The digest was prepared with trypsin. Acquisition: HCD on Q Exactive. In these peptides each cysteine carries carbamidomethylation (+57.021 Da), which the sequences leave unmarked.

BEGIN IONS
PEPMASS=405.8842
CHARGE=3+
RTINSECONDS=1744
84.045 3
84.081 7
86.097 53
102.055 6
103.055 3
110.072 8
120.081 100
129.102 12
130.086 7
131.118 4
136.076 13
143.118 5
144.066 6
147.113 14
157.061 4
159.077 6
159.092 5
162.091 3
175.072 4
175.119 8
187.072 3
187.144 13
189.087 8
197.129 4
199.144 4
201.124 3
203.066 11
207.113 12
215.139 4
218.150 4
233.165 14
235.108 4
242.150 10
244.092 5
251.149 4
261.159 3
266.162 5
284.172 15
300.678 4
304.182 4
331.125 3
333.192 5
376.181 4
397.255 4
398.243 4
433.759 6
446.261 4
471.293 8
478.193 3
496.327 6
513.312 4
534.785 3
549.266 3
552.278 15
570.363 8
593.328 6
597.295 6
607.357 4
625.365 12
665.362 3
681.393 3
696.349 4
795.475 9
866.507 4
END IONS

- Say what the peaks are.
  84.045: immonium E-H2O, 84.081: immonium K-NH3, 86.097: immonium L/I, 102.055: immonium E, 110.072: immonium H, 120.081: immonium F, 129.102: y1-H2O, 130.086: y1-NH3, 147.113: y1, 159.077: int. DA-CO, 175.072: int. SD-CO, 187.072: int. DA, 203.066: int. SD, 207.113: a2, 235.108: b2, 242.150: int. AGL, 244.092: int. DAG, 251.149: int. IH, 266.162: y2-H2O, 284.172: y2, 304.182: y5-H2O²⁺, 331.125: int. SDAG, 397.255: y3, 398.243: y7²⁺, 433.759: y8²⁺, 478.193: b5, 496.327: y4, 534.785: y10²⁺, 607.357: y5-H2O, 625.365: y5, 795.475: y7, 866.507: y8

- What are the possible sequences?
  FSDAGLEVIHK
Conf.: 99%

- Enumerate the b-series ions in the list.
  b2 and b5.

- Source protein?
  Uncharacterized protein (PSYICH_LOCUS3394, A0A9P0GA12), residues 114 to 124.